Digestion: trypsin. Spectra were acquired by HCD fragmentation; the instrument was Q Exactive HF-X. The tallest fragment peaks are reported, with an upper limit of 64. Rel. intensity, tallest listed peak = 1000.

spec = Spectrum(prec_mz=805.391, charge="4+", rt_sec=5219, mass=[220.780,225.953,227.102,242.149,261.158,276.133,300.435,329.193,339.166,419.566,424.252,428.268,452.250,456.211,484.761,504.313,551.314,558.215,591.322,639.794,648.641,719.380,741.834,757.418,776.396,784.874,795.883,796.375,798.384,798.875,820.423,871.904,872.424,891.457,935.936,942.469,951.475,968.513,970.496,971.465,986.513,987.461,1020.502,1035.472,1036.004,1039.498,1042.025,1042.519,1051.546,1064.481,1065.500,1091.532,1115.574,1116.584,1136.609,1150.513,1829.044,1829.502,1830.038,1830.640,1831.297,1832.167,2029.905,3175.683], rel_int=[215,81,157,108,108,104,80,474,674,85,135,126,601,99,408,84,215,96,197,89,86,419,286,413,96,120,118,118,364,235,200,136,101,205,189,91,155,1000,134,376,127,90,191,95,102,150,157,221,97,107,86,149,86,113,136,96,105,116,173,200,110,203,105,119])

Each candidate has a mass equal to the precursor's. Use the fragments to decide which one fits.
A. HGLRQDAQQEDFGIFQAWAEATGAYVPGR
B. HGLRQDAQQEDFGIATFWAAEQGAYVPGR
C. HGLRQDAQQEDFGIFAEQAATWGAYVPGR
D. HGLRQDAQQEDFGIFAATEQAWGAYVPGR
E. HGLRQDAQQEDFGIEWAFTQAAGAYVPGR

A, sequence HGLRQDAQQEDFGIFQAWAEATGAYVPGR. b and y ions matched: 14 for A, 7 for B, 9 for C, 8 for D and 7 for E.

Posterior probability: 99%
Peak annotations:
y3	329.193
y7	719.380
b17^2	971.465
b14^2	798.384
b13^2	741.834
y9	891.457
y8	820.423
y5	591.322
y10	1020.502
b16^2	935.936
y11	1091.532
b15^2	871.904
y4	428.268
b18^2	1064.481
b11^2	639.794